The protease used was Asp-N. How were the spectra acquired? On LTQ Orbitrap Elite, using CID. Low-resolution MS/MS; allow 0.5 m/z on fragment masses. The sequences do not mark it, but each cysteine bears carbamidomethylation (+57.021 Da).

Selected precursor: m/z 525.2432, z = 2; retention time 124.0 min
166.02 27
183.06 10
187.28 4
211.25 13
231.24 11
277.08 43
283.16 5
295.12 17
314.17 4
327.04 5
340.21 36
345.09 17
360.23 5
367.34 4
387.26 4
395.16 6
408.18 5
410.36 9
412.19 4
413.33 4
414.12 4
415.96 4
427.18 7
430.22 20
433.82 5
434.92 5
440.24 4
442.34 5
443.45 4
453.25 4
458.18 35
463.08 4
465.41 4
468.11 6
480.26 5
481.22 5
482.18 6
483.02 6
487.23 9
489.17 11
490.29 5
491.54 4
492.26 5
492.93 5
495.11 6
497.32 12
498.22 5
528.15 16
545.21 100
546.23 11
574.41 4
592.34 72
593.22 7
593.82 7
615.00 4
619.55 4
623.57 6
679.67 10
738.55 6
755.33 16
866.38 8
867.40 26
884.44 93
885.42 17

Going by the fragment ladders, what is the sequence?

The precursor is at m/z 525.2432, its charge is 2+, and its neutral mass is 1048.472 Da.

Start at 19.018 (water plus a proton) and follow the y series from the C-terminus:
y1 166.02: +147.00 = F
y2 295.12: +129.10 = E
y3 408.18: +113.06 = L/I
y5 592.34: +184.16 = maybe A + L/I, or P + S; order not shown
The whole peptide (MH+) lies 457.14 above the last y ion, matching a stretch of undetermined residues

Take a proton (1.007) as the start and read the b series from the N-terminus:
b2 231.24: +230.23 = maybe D + D, or E + T, or M + V; order not shown
b3 345.09: +113.85 = N
b4 458.18: +113.09 = L/I
b5 545.21: +87.03 = S
b7 755.33: +210.12 = maybe L/I + P; order not shown
b8 884.44: +129.11 = E
What is left from the last b ion to MH+ less water: 147.03 = F

Across the two ladders, b 545.21 to the complement of y 408.18: 97.10 = P

From these steps alone: <gap 230.23>NLSPLEF. L is written for L/I.

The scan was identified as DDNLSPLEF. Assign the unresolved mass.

The gap of 230.23 is DD, calculated 230.054.
The peptide's calculated mass is 1048.471 Da.

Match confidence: confident
Matched peaks: 545.21 is b5 | 884.44 is b8 | 592.34 is y5 | 277.08 is y2-H2O | 458.18 is b4 | 166.02 is y1 | 867.40 is b8-NH3 | 430.22 is a4 | 345.09 is b3 | 295.12 is y2 | 885.42 is b8 M+1 | 528.15 is b5-NH3 | 755.33 is b7 | 546.23 is b5 M+1 | 231.24 is b2 | 487.23 is y4-H2O | 866.38 is b8-H2O | 593.22 is y5 M+1 | 408.18 is y3 | 327.04 is b3-H2O | 440.24 is b4-H2O